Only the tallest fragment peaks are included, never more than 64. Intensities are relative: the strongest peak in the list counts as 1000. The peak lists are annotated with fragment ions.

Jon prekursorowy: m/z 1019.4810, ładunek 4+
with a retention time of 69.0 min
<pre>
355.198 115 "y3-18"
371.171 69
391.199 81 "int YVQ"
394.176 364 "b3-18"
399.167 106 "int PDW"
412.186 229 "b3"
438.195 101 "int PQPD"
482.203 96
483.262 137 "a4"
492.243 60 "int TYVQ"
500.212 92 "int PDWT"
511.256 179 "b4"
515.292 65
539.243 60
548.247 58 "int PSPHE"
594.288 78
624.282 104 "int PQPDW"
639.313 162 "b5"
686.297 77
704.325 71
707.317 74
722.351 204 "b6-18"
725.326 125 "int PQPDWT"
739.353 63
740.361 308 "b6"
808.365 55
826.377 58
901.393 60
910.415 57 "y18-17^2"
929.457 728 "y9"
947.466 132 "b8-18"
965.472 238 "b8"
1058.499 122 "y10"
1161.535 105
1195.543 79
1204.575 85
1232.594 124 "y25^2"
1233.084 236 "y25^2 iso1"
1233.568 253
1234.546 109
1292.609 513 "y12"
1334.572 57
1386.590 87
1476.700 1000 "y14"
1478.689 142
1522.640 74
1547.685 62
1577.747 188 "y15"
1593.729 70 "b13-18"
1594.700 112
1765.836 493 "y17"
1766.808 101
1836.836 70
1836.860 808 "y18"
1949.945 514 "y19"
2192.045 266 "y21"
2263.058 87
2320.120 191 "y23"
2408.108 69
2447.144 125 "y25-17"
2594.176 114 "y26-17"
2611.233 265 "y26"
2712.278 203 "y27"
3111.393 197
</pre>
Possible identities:
#1 FTYVQTPQPDWTFGSGANQLASTTPSPHEPSTEAAEPK	0.99
Mods: none | Formula: C181H264N46O62 | Calculated mass: 4073.8919 Da | Backbone bonds with an ion: 18 of 37 | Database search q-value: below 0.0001 | Source protein: Flavin reductase like domain-containing protein (SMACR_05303, A0A8S8ZZ50) | Residues: 43-80 | Taxon: Sordaria macrospora

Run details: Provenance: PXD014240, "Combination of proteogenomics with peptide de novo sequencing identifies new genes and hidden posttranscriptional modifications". In terms of species, the sample is from Sordaria macrospora. The sample: strain: R19027 (wild type); genotype: wild type; genome: PRJNA391581; material: mycelium; time: 7 days; medium: BMM liquid medium; method: trypsin digestion, pH 8. Peptides were produced with trypsin as the protease.